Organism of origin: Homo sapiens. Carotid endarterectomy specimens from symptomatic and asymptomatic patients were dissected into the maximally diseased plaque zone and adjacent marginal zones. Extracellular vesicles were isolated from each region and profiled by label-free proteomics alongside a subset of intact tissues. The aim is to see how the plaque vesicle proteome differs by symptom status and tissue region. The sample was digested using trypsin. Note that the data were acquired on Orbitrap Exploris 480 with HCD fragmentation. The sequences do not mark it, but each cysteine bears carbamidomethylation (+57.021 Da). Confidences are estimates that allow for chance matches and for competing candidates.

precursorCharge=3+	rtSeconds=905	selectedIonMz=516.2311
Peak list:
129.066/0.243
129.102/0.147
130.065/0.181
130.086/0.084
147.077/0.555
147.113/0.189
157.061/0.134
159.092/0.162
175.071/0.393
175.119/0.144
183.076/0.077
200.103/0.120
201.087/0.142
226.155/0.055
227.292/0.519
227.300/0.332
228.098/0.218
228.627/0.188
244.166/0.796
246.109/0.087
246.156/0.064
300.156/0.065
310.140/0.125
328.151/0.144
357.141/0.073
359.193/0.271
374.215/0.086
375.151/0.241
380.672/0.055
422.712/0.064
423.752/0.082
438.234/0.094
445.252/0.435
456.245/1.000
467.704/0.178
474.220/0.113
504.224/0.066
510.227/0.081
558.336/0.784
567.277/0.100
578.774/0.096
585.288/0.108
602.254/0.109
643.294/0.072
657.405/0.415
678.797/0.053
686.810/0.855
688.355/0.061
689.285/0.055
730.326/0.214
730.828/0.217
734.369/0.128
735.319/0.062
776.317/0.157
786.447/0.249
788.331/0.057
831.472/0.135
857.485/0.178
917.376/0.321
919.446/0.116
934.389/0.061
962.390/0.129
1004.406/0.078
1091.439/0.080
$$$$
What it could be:
- SSSERNDWEPPDK: good
Chemical formula: C64H95N19O26 | Error: +1.2 ppm | Cleavages seen: 9 of 12 | From protein: Sorbin and SH3 domain-containing protein 1 (SORBS1, Q9BX66) | Protein positions: 509-521 | Observed mass: 1545.671 Da | Residues whose order the peaks leave open: R5-D7, P11-D12
Peak annotations: 456.245 is y4, 686.810 is y11²⁺, 147.077 is a2, 175.071 is b2, 359.193 is y3, 730.828 is y12²⁺ 13C, 730.326 is y12²⁺, 147.113 is y1, 228.627 is y4²⁺, 159.092 is Imm-W, 776.317 is b7, 129.102 is y1-H2O, 157.061 is b2-H2O, 962.390 is b8, 310.140 is internal PPD, 585.288 is y5, 567.277 is y5-H2O, 578.774 is y9²⁺, 438.234 is y4-H2O, 130.086 is y1-NH3, 510.227 is precursor-H2O³⁺, 1091.439 is b9, 643.294 is y10²⁺
Apparently also in the isolation window: SSAEVIAQAR (2+), giving 175.119 is y1, 246.109 is b3, 246.156 is y2, 374.215 is y3, 375.151 is b4, 445.252 is y4, 474.220 is b5, 558.336 is y5, 657.405 is y6, 786.447 is y7, 857.485 is y8